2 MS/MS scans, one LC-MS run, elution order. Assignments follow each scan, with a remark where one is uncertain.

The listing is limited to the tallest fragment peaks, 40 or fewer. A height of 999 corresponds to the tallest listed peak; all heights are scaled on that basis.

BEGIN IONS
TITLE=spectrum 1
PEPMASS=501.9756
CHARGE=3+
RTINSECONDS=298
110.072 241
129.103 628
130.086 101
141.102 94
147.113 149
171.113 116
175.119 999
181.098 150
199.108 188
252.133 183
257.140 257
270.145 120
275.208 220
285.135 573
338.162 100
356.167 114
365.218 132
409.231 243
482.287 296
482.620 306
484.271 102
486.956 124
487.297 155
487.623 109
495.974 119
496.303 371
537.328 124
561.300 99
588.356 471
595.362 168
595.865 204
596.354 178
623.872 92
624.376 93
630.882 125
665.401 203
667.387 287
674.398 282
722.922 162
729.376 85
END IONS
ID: GLPARPKSPLDPKK
Certainty: very weak
Alternative assignments: RASLLTSLM(ox)LVKR [very weak]
Fragment ions (first sequence): [(129.10, "y1-H2O"), (130.09, "y1-NH3"), (147.11, "y1"), (171.11, "b2"), (275.21, "y2"), (487.30, "y4"), (495.97, "prec-H2O^3"), (496.30, "prec-NH3^3")]

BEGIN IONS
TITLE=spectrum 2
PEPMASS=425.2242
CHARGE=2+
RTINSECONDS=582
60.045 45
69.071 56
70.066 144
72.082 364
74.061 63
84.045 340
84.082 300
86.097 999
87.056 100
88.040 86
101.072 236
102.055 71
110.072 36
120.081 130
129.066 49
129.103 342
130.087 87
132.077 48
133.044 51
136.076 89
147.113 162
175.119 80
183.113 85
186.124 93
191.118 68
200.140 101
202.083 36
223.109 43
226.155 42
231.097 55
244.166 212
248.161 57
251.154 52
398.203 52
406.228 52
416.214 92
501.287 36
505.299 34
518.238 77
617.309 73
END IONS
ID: no peptide assigned

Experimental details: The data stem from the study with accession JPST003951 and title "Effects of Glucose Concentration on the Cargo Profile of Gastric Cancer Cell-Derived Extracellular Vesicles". This one is from Mus musculus. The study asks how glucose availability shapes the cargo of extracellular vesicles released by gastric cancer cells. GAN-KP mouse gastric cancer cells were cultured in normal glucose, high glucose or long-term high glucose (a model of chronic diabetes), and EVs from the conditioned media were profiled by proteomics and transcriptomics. EVs isolated from conditioned media of GAN-KP cells; proteins analysed by LC-MS/MS on a Q Exactive and searched against SwissProt Mus musculus. Experimental condition: strain: GAN-KP gastric cancer cells; material: extracellular vesicles from conditioned medium. The proteins had been digested by trypsin. The mass spectrometer used for acquisition was Q Exactive.